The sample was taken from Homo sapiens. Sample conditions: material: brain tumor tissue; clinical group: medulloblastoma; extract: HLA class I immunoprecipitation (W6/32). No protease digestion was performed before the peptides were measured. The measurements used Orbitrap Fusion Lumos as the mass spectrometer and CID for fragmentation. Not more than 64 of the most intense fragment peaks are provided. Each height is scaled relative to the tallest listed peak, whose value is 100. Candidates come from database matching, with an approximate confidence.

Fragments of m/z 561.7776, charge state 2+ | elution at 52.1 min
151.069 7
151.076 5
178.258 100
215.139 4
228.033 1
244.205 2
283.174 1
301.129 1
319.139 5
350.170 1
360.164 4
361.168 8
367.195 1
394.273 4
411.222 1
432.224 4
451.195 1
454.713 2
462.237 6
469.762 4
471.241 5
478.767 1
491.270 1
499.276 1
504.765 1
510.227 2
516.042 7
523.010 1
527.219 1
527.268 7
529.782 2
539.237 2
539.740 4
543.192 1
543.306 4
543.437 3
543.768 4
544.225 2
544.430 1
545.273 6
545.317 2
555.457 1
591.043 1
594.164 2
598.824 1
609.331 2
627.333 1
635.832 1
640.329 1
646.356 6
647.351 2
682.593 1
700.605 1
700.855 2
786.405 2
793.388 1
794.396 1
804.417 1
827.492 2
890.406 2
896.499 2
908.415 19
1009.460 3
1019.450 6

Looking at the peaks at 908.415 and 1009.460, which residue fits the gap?
The residue matching the gap of 101.045 is threonine (T), residue mass 101.048.

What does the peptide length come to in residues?
9 residues in total.

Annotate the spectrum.
319.139,y2 +HY
432.224,y3 +L
646.356,y5 +TL
793.388,y6 +M(+15.99)
908.415,y7 +D
454.713,y7++
1009.460,y8 +T
215.139,b2 +LT
804.417,b7
471.241,b8++ +H
301.129,y2-H2O
890.406,y7-H2O
627.333,b6-CH4SO
786.405,b7-H2O
462.237,b8-H2O++
529.782,parent-CH4SO++
794.396,y6 isotope

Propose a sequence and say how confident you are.
LTDM(+15.99)TLLHY (99%)